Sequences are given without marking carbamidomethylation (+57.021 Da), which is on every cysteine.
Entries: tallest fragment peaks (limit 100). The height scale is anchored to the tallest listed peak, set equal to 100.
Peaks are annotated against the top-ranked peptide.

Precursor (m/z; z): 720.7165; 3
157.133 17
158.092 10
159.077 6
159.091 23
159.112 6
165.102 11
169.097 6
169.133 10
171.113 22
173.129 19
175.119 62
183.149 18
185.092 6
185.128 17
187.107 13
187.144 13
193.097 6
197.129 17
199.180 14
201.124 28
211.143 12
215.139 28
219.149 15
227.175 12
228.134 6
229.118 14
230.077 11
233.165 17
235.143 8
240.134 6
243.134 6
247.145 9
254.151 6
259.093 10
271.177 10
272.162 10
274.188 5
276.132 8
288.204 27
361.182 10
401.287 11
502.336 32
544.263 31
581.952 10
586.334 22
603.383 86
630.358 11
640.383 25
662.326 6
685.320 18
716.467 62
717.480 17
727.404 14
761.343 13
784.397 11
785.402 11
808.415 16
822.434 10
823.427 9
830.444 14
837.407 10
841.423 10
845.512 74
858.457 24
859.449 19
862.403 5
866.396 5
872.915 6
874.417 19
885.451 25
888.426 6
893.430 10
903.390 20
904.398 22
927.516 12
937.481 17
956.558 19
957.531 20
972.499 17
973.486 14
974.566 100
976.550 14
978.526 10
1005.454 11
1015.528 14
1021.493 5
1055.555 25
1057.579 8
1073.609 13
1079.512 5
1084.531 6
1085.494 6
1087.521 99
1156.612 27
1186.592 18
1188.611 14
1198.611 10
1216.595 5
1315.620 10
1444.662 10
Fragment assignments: 157.133 is a2; 158.092 is y1-NH3; 175.119 is y1; 185.128 is b2; 187.144 is internal LT-CO; 197.129 is internal LT-H2O; 199.180 is internal LL-CO; 201.124 is internal VE-CO; 215.139 is internal LT; 227.175 is internal LL; 229.118 is internal VE; 230.077 is internal ND; 243.134 is internal LE; 259.093 is internal EE; 271.177 is y2-NH3; 288.204 is y2; 401.287 is y3; 502.336 is y4; 544.263 is b10^2+; 603.383 is y5; 640.383 is b6; 716.467 is y6; 727.404 is b7; 841.423 is b8-NH3; 845.512 is y7; 858.457 is b8; 957.531 is y8-NH3; 972.499 is b9; 974.566 is y8; 1015.528 is y18-NH3^2+; 1073.609 is y9; 1087.521 is b10; 1186.592 is b11; 1315.620 is b12; 1444.662 is b13
Ranked matches:
1) LAGRLESMNDVEELTTLLR, 99%
Mods: none
Cleavages seen: 14 of 18
Protein match: Smoothelin (Smtn, Q921U8)
Location: 82-100
Organism: Mus musculus
Precursor neutral mass: 2159.128 Da
Order not fixed by the main ion series: L1-A2, G3-E6

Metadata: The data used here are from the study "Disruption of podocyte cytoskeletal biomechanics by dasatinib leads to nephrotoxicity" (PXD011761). The sample originates from Mus musculus. Sample conditions: strain: conditionally immortalized mouse podocyte line; material: differentiated podocytes (cultured cells); treatment: dasatinib; dose: 2 µM; time: 1 h treatment; extract: phosphotyrosine immunoprecipitation, in-gel trypsin digest. Proteins were digested with trypsin. What were the spectra measured on? Q Exactive.